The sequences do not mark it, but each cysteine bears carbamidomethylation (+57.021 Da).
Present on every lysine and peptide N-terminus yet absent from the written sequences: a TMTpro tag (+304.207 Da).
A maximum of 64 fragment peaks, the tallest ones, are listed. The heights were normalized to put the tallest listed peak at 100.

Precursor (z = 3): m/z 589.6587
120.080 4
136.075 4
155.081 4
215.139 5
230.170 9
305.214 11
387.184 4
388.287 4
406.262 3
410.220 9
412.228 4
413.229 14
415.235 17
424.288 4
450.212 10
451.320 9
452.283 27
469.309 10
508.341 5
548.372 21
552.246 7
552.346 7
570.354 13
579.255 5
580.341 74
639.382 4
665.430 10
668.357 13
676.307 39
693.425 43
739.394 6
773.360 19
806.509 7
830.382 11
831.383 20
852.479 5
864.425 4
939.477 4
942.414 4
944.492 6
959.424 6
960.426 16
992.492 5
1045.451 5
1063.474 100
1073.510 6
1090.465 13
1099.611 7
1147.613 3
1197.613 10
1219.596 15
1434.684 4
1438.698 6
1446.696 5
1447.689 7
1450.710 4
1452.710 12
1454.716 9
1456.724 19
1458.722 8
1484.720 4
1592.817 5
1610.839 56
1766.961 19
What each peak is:
y1	451.32
y2	548.37
y7	1099.61
b1	406.26
b3	668.36
b4	739.39
b5	852.48
b8	1219.60
y8-NH3	1197.61
p	1766.96
imm. F	120.08
tag ion	305.21
Top candidate: TFDAIVMDPK plus a sodium ion in place of a proton (+21.982 Da), site not determined
Match probability: 40%
Could also be: none of these (60%)
Measured neutral mass: 1765.954 Da

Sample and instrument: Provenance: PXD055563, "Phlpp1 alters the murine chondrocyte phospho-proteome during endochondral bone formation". Derived from Mus musculus. Digestion enzyme: trypsin. The experiment used Orbitrap Fusion Lumos as its mass spectrometer.